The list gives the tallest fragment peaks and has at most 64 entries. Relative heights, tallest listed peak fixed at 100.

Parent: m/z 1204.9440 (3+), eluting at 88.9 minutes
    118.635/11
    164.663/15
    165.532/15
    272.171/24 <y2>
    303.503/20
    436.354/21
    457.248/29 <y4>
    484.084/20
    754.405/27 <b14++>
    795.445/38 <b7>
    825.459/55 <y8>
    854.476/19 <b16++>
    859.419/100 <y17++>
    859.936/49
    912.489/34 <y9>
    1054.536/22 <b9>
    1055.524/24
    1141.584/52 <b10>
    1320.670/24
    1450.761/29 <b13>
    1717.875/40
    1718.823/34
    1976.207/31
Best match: RQPNISVMQSPLVGVTSTPGTGQSMFSPASIGQPR (fairly confident)
Modified residues: none; Monoisotopic mass: 3611.8188 Da; Mass error: -2.4 ppm; Matched intensity: 59%; Bond coverage: 11 of 34; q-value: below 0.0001; From protein: Nucleoporin NUP35 (NUP35, Q8NFH5); Location: 112-146; Precursor neutral mass: 3611.810 Da

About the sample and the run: The sample was obtained from Homo sapiens. Sample conditions: strain: HaCaT; material: keratinocyte cell lysate; medium: DMEM with 10% fetal bovine serum. Protease used: trypsin. Measured on Orbitrap Fusion (HCD).